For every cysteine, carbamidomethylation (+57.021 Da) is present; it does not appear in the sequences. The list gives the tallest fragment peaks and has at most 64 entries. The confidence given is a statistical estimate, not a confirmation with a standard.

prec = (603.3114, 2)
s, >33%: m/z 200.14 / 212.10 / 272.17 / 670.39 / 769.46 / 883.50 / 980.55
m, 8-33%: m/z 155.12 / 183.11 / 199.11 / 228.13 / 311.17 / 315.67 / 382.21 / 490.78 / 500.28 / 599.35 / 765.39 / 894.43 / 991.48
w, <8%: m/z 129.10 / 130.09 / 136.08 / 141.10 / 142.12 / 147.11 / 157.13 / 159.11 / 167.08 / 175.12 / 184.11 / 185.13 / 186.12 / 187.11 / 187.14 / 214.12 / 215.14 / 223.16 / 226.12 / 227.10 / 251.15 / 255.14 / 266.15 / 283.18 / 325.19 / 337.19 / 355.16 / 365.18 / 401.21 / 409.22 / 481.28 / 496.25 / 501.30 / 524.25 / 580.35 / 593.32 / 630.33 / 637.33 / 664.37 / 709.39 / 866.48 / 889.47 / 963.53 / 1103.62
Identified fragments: 175.12 (y1 +R) | 409.22 (y3 +SF) | 524.25 (y4 +D) | 637.33 (y5 +L) | 765.39 (y6 +Q) | 894.43 (y7 +E) | 991.48 (y8 +P) | 496.25 (y8(2+)) | 215.14 (b2 +LT) | 664.37 (b6-18) | 187.14 (a2)
Suggested sequence: LTPEQLDSFR
Estimated probability: 0.90
Modifications: none
Theoretical neutral mass: 1204.6088 Da
Error: -0.5 ppm
Matched intensity: 11%
Bonds covered: 7 of 9
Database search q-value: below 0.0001
Protein: Pyruvate dehydrogenase E1 component (aceE, Q1LP44)
Residues: 164-173
Protein's organism: Cupriavidus metallidurans
Observed mass: 1204.608 Da

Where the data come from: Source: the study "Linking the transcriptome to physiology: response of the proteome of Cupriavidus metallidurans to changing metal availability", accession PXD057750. Derived from Cupriavidus metallidurans CH34. The sample: medium: Tris-buffered mineral salt medium with sodium gluconate. Digestion was done with trypsin. The spectra come from Orbitrap Exploris 480, and fragmentation was by HCD.